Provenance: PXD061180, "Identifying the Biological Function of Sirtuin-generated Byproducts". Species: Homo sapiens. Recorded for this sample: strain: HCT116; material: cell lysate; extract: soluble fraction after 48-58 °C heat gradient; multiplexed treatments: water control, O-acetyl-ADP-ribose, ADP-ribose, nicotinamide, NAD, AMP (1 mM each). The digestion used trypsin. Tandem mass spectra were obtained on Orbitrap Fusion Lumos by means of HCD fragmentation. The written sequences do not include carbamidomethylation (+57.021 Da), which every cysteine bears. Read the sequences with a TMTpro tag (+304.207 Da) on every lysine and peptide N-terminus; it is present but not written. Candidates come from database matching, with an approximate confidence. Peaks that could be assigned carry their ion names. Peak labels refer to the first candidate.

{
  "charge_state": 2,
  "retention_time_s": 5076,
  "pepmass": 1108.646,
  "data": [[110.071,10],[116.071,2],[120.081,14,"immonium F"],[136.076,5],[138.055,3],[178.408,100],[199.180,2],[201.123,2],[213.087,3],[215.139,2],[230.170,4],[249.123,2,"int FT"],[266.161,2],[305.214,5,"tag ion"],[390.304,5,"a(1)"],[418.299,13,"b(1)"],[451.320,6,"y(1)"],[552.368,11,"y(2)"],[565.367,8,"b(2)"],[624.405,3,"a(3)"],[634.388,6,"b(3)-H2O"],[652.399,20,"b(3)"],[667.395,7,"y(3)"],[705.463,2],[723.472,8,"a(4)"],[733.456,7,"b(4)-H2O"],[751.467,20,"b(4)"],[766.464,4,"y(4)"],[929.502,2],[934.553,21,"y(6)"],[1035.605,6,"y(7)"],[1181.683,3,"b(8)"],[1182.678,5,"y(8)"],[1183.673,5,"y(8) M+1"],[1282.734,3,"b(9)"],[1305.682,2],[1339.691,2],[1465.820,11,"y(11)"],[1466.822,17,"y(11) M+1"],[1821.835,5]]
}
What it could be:
1. LFSVPSVFTPAVDTK, secure, 99%
Modified residues: only the fixed ones
Calculated mass: 2215.2750 Da
Intensity explained: 59%
Bonds covered: 11 of 14
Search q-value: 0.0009
From protein: Cytoplasmic tRNA 2-thiolation protein 2 (CTU2, Q2VPK5)
Taxon: Homo sapiens
Observed mass: 2215.277 Da
Order taken from the database: P5-V7, P10-A11